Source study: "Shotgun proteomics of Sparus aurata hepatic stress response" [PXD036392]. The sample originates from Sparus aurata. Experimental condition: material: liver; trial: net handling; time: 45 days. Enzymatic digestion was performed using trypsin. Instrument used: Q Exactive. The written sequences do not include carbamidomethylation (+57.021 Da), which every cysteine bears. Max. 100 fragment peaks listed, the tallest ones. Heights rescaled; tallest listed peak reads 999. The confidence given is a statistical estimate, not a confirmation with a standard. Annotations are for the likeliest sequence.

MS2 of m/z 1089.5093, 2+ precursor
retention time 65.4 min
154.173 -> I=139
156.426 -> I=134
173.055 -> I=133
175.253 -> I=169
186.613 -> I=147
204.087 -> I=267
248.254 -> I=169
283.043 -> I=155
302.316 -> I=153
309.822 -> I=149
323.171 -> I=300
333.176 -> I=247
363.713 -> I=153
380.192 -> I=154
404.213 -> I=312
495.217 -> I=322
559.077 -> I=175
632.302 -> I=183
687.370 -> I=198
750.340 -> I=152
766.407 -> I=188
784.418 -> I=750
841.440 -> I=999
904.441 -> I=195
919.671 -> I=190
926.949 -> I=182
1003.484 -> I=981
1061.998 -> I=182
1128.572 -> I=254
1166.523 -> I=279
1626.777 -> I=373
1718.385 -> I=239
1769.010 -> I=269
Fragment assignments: 333.176 [y3 +GEK] | 404.213 [y4 +A] | 687.370 [y7 +P[Oxidation]GL] | 784.418 [y8 +P] | 841.440 [y9 +G] | 1128.572 [y12 +GMV] | 1626.777 [y17] | 1003.484 [y22^2+] | 173.055 [b2 +GD] | 495.217 [b6] | 766.407 [y8-H2O] | 323.171 [internal PGPA] | 380.192 [internal PGPAG]
Rank 1: GDPGPAGPSGEQGMVGPP[Oxidation]GLAGEK - 90%
Modifications: oxidation on P18; Chemical formula: C91H144N26O34S; Precursor mass error: -0.8 ppm; Precursor neutral mass: 2177.004 Da